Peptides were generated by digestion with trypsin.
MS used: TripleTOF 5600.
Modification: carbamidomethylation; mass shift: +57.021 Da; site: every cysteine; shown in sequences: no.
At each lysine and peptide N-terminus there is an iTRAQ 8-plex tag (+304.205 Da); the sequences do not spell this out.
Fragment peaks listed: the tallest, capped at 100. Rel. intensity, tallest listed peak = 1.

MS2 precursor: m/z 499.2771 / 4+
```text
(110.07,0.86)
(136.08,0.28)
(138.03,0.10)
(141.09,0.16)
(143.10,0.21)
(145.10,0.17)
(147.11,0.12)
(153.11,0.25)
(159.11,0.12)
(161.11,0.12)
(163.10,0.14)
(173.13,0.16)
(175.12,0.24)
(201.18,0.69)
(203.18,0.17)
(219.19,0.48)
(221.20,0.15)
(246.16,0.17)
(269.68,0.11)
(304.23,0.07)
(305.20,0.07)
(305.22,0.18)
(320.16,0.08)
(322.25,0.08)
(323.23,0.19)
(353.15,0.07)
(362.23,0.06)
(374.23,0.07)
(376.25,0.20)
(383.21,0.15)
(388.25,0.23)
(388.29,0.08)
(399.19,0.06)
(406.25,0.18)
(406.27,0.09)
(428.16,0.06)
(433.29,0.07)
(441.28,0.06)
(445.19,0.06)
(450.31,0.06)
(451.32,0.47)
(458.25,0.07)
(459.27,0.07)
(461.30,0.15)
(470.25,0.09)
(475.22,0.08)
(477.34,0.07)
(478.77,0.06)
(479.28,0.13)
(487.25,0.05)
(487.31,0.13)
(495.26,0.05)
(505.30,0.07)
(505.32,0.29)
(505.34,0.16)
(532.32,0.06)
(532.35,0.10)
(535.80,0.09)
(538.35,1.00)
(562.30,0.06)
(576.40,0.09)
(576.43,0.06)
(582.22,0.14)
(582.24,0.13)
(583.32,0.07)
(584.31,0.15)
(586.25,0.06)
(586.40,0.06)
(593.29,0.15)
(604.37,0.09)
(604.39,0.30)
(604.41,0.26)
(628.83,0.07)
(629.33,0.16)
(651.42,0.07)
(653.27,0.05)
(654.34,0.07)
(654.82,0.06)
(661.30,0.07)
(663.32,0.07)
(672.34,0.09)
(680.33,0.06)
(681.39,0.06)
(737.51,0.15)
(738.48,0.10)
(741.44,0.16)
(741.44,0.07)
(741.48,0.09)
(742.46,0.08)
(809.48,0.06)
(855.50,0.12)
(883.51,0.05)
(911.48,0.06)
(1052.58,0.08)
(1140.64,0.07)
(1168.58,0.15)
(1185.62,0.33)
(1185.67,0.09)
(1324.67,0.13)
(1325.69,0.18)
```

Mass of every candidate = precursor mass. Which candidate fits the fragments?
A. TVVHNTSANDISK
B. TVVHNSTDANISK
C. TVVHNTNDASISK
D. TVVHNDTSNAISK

The peptide is TVVHNTNDASISK (C). b and y ions that find a matching peak: 10 for A, 10 for B, 14 for C and 9 for D.

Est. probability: 0.90
Labelled peaks: y1 451.32 | y2 538.35 | y2++ 269.68 | y4 738.48 | b1 406.27 | b2 505.32 | b3 604.39 | b4 741.44 | b5 855.50 | b6++ 478.77 | b7++ 535.80 | b8 1185.62 | b9++ 628.83 | b10++ 672.34 | b2-H2O 487.31 | b6-NH3++ 470.25 | b7-H2O 1052.58 | b8-NH3 1168.58 | b8-H2O++ 584.31 | b10-H2O 1325.69 | a2 477.34 | a3 576.40 | int(HNT) 353.15 | Imm-H 110.07